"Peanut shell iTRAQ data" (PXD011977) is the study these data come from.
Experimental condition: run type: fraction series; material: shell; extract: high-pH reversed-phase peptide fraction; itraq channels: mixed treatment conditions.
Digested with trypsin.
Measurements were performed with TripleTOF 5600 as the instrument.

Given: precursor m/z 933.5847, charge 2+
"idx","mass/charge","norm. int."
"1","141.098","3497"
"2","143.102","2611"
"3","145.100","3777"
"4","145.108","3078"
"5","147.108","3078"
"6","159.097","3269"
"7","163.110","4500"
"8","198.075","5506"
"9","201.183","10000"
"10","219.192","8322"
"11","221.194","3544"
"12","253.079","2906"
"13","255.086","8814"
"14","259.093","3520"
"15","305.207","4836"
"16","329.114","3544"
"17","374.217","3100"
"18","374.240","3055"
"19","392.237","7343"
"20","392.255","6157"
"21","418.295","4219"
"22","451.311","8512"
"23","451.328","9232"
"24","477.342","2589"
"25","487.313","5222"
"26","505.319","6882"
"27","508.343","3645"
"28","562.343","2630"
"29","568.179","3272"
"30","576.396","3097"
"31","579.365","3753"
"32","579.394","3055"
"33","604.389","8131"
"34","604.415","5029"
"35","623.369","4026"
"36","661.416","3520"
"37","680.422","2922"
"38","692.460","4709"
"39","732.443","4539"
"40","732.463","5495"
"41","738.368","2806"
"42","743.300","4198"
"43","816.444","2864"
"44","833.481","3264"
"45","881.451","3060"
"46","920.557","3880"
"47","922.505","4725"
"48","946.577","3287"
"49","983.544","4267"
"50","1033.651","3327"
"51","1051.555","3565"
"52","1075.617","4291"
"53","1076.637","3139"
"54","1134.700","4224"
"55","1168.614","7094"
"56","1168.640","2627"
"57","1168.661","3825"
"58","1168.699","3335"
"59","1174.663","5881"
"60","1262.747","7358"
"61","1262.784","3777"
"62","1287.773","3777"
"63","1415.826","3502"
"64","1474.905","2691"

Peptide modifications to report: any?
Reportable modification: yes; an iTRAQ 8-plex tag on the N-terminus and an iTRAQ 8-plex tag on K12.

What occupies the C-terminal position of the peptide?
Lysine, symbol K.

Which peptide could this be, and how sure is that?
- (itraq8)-SIVGATLEVIQK(itraq8) (almost certain, 99%)

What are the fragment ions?
451.311 y1+ | 604.389 b3+ | 1262.747 y9+ | 392.237 b1+ | 505.319 b2+ | 1174.663 b9+ | 732.463 b5+ | 487.313 b2-H2O+ | 305.207 whole tag | 692.460 y3+ | 1075.617 b8+ | 1134.700 y7+ | 623.369 y9-NH3++ | 920.557 y5+ | 1287.773 b10+ | 579.365 y2+ | 661.416 b4+ | 1415.826 b11+ | 1033.651 y6+ | 946.577 b7+ | 833.481 b6+ | 576.396 a3+ | 1474.905 y11+ | 562.343 y2-NH3+ | 477.342 a2+

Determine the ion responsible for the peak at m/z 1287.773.
At m/z 1287.773 the ion is b10+, which denotes the first 10 residues (SIVGATLEVI), charge 1+.

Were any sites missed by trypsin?
None present.